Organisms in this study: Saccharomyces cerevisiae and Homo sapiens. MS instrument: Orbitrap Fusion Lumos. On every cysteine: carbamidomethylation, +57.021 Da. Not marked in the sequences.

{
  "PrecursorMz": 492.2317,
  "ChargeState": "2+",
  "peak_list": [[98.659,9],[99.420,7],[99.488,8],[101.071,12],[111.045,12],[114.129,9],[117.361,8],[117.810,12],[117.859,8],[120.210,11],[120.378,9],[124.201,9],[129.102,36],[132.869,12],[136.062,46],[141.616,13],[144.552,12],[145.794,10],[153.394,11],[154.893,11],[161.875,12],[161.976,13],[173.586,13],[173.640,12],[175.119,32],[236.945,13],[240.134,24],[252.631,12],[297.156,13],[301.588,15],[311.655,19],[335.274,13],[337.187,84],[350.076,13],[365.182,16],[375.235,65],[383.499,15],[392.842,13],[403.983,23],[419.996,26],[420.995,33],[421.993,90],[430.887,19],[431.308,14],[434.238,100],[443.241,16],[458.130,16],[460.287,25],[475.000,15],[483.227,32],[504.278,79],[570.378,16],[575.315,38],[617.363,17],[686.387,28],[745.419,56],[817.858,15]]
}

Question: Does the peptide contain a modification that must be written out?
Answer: Yes, specifically phosphorylation on S3.

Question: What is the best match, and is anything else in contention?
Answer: QAS[Phospho]LESIR (prob. 99%)

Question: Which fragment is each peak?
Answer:
- 101.07: a1
- 175.12: y1
- 350.08: b3-NH3
- 375.24: y3
- 443.24: p-H3PO4(2+)
- 483.23: p-H2O(2+)
- 504.28: y4
- 617.36: y5
- 686.39: y6-H3PO4

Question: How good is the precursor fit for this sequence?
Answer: The mass error is +0.4 ppm, as the calculated m/z is 492.2315.

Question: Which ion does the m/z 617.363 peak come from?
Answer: m/z 617.363 corresponds to y5, i.e. the last 5 residues (LESIR), charge 1+.

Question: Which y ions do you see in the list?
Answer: y1, y3, y4 and y5.